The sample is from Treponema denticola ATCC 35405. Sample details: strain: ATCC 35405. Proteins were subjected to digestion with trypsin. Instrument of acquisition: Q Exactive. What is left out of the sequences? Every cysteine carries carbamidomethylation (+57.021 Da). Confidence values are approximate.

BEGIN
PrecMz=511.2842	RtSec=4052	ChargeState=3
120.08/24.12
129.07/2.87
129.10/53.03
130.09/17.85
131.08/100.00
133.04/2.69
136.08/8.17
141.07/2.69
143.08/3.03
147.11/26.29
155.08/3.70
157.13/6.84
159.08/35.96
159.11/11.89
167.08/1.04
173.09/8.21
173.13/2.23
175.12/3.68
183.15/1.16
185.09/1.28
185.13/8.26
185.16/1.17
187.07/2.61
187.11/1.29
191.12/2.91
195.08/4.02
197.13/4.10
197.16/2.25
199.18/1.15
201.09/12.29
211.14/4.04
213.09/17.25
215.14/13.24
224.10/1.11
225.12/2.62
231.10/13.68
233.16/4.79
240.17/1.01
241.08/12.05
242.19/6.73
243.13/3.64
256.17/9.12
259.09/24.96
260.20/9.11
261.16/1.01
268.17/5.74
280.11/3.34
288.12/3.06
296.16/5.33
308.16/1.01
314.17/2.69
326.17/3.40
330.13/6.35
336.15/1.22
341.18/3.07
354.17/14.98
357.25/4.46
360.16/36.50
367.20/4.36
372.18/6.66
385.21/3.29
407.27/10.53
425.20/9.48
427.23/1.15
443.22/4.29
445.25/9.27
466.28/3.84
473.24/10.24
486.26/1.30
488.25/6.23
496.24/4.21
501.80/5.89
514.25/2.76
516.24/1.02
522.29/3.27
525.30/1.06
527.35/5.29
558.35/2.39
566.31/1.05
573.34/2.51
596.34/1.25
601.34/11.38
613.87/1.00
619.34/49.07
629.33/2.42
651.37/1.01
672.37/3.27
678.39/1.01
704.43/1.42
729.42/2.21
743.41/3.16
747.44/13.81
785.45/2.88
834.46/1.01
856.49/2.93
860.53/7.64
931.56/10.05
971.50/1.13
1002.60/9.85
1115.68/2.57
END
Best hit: SAEELAALKPDFIK (firm)
Molecular formula: C70H114N16O22 | Calculated monoisotopic mass: 1530.8294 Da | Precursor error: +0.9 ppm | Cleavages seen: 12 of 13 | From protein: NeuB family protein (TDE_0960, Q73P39) | Location: 116-129 | Observed mass: 1530.831 Da
Peak labels: 120.08 (F immonium), 129.10 (y1-18), 130.09 (y1-17), 131.08 (a2), 141.07 (b2-18), 143.08 (int AA), 147.11 (y1), 157.13 (int LA-28), 159.08 (b2), 173.09 (int AE-28), 185.09 (int PD-28), 185.13 (int LA), 201.09 (int AE), 213.09 (int PD), 215.14 (int EL-28), 225.12 (int EL-18), 231.10 (int EE-28), 233.16 (int FI-28), 241.08 (int EE-18), 242.19 (y2-18), 243.13 (int EL), 256.17 (int LAA), 259.09 (int EE), 260.20 (y2), 261.16 (int FI), 288.12 (b3), 296.16 (int ELA-18), 314.17 (int ELA), 330.13 (int AEE), 341.18 (int KPD), 354.17 (int EEL-18), 360.16 (int PDF), 372.18 (int EEL), 385.21 (int ELAA), 407.27 (y3), 466.28 (y8^2), 473.24 (int PDFI), 488.25 (int KPDF), 501.80 (y9^2), 522.29 (y4), 558.35 (y10^2), 601.34 (y5-18), 613.87 (y11-18^2), 619.34 (y5), 678.39 (y12-18^2), 729.42 (y6-18), 747.44 (y6), 860.53 (y7), 931.56 (y8), 1002.60 (y9), 1115.68 (y10)